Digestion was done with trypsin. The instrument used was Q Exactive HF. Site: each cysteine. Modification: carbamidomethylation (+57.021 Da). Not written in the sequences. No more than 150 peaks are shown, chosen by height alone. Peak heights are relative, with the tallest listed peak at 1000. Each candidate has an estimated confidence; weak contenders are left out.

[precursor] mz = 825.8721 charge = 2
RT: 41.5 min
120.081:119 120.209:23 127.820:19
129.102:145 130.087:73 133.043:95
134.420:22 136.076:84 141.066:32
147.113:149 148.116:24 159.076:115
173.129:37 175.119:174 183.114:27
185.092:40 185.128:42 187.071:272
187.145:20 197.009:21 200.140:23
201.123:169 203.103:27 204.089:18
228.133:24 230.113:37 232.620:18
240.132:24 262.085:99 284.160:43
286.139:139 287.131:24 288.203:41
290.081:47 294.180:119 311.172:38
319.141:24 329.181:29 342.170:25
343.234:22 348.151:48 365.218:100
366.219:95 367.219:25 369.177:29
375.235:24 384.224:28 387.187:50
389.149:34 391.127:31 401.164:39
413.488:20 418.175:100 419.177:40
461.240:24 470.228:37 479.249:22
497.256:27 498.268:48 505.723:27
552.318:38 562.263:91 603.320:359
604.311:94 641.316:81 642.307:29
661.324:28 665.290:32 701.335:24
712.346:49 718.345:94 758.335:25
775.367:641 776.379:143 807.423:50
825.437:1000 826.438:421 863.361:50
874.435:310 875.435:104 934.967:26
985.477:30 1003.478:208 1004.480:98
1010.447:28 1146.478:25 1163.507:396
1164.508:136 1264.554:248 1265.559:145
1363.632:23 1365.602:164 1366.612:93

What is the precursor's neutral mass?
The calculation (m/z − 1.00728) × 2 returns 1649.730 Da.

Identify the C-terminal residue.
The residue is arginine (R).

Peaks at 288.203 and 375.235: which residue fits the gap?
Delta = 87.032; match: serine (S) (residue mass 87.032).

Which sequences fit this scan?
* GEVTTCEVGDNNSIR (confidence 99%)

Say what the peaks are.
775.37 y7
1163.51 y10
603.32 y5
874.44 y8
187.07 b2
1264.55 y11
1003.48 y9
175.12 y1
201.12 VT internal
1365.60 y12
1265.56 y11 iso1
286.14 b3
1164.51 y10 iso1
159.08 a2
875.44 y8 iso1
262.09 TC internal
1004.48 y9 iso1
133.04 immonium C(cam)
718.35 y6
1366.61 y12 iso1
387.19 b4
290.08 CE internal
288.20 y2
185.09 TT-H2O internal
401.16 EVGD internal
173.13 VT-CO internal
470.23 b5-H2O
389.15 CEV internal
391.13 TCE internal
369.18 b4-H2O
203.10 TT internal
183.11 VT-H2O internal
758.34 y7-NH3
1146.48 y10-NH3
375.24 y3

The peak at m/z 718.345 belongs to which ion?
The peak at m/z 718.345 is the ion y6, which here means the last 6 residues (DNNSIR), charge 1+.

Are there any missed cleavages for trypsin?
Count: 0.

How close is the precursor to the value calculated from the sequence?
Computed m/z 825.8730, giving -1.1 ppm error.

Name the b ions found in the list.
b2, b3 and b4.